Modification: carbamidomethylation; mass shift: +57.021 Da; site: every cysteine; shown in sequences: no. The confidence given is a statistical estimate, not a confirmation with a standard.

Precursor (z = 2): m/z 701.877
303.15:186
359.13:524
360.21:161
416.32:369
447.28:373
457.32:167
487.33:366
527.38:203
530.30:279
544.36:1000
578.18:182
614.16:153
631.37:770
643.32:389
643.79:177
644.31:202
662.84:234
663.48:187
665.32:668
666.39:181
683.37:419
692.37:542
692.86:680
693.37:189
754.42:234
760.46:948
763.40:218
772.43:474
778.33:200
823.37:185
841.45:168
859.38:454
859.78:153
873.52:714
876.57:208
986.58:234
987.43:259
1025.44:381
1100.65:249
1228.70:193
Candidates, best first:
- SSLELLESGALQR (0.99)
Theoretical neutral mass: 1401.7464 Da; Intensity explained: 59%; Bond coverage: 8 of 12; Protein match: Methylenetetrahydrofolate reductase (NAD(P)H) (AB1Y20_012471, A0AB34IIL5); Position in protein: 131-143; Protein's organism: Prymnesium parvum
Peak assignments:
303.15  y2
416.32  y3
487.33  y4
527.38  y5-NH3
530.30  b5
544.36  y5
631.37  y6
643.32  b6
692.86  precursor-H2O++
754.42  b7-H2O
760.46  y7
772.43  b7
841.45  b8-H2O
859.38  b8
873.52  y8
986.58  y9
987.43  b10
1100.65  b11
1228.70  y11 or b12

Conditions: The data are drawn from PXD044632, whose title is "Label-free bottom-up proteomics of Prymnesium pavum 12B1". Origin (species): Prymnesium parvum. The sample: strain: 12B1; material: lyophilized cell pellet; extract: tryptic peptides (urea/SDS lysate). Proteins were digested with trypsin. These are CID spectra acquired on Orbitrap Fusion. Expect fragment mass errors of up to 0.5 m/z.